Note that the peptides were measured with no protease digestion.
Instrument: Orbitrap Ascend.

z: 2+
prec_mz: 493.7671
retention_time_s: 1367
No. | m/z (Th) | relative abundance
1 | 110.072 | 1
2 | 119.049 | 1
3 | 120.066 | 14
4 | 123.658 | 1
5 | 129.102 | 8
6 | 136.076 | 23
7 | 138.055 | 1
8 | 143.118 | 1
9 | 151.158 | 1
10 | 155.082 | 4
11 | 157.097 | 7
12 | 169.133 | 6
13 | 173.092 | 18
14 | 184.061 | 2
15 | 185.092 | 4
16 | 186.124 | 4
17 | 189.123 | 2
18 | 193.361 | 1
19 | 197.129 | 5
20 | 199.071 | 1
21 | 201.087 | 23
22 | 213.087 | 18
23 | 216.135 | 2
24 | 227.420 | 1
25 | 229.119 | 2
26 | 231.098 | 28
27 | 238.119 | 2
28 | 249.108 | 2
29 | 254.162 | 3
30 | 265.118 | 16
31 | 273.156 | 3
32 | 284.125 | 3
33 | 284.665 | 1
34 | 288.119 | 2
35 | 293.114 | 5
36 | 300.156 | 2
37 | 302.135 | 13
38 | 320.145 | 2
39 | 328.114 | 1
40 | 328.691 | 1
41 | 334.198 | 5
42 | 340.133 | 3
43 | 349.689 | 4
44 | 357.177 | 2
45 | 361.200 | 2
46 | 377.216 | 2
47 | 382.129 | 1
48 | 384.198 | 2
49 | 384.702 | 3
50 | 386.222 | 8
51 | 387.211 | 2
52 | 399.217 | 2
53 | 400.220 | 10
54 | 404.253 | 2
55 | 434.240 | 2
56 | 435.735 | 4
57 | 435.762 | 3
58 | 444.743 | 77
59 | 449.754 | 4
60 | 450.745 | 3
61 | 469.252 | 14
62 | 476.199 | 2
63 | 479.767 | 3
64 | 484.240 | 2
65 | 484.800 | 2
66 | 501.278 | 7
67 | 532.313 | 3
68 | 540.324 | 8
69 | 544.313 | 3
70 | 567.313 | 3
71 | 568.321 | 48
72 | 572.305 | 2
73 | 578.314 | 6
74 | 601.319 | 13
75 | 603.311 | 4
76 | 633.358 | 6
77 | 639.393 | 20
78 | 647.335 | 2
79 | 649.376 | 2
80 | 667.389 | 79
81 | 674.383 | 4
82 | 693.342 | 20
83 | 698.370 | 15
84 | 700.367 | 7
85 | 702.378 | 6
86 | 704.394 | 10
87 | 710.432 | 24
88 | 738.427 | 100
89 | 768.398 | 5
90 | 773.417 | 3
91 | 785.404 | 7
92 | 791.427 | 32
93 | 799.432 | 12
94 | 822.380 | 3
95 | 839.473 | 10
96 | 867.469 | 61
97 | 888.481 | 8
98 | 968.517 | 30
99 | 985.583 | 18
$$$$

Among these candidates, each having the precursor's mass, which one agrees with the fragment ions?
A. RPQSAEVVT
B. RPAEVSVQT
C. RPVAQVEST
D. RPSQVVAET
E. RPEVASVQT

D; RPSQVVAET.

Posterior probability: 99%
Identified fragments: 120.066 (y1); 249.108 (y2); 320.145 (y3); 254.162 (b2); 469.252 (b4); 568.321 (b5); 284.665 (b5++); 667.389 (b6); 334.198 (b6++); 738.427 (b7); 867.469 (b8); 434.240 (b8++); 231.098 (y2-H2O); 302.135 (y3-H2O); 649.376 (b6-H2O); 361.200 (b7-NH3++); 540.324 (a5); 639.393 (a6); 710.432 (a7); 839.473 (a8); 300.156 (internal VAE)
Probably mixed in: VPSATSKGAVA (2+), giving 189.123 (y2); 197.129 (b2); 532.313 (y6); 633.358 (y7); 704.394 (y8); 791.427 (y9); 799.432 (b9); 888.481 (y10)